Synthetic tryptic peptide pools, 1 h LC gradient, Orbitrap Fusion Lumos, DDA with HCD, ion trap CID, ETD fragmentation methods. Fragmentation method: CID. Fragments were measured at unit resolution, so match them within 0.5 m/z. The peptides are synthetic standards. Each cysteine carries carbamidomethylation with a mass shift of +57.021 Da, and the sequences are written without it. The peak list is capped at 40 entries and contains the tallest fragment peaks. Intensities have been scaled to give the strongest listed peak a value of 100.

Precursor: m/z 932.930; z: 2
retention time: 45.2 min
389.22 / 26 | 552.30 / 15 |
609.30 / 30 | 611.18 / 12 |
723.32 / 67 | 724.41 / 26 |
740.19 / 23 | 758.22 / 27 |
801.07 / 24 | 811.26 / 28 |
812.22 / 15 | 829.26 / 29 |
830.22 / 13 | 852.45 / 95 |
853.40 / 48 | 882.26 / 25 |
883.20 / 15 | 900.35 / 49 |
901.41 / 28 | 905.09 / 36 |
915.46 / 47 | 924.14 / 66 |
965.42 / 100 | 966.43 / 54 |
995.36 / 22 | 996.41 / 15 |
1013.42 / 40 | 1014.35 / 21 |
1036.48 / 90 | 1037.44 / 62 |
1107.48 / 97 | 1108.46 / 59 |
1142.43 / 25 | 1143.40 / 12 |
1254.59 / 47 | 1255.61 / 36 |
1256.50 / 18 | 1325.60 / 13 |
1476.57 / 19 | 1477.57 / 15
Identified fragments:
y3	389.22
y4	552.30
y5	609.30
b5	611.18
y6	723.32
y6 13C	724.41
b6-H2O	740.19
b6	758.22
y14++	801.07
b7-H2O	811.26
b7-H2O 13C	812.22
b7	829.26
b7 13C	830.22
y7	852.45
y7 13C	853.40
b8-H2O	882.26
b8-H2O 13C	883.20
b8	900.35
b8 13C	901.41
p-H2O++	924.14
y8	965.42
y8 13C	966.43
b9-H2O	995.36
b9-H2O 13C	996.41
b9	1013.42
b9 13C	1014.35
y9	1036.48
y9 13C	1037.44
y10	1107.48
y10 13C	1108.46
b10	1142.43
b10 13C	1143.40
y11	1254.59
y11 13C	1255.61
b11	1256.50
y12	1325.60
b13	1476.57
b13 13C	1477.57
Rank 1: YTCDAFAALENGYTLR
Reliability: confident, 99%
Not ruled out: nothing close
PTMs: only the fixed ones
Monoisotopic mass: 1863.8461 Da
Intensity explained: 94%
Backbone bonds with an ion: 11 of 15
Order not shown by the fragments: Y1-T2, C3-D4, T14-R16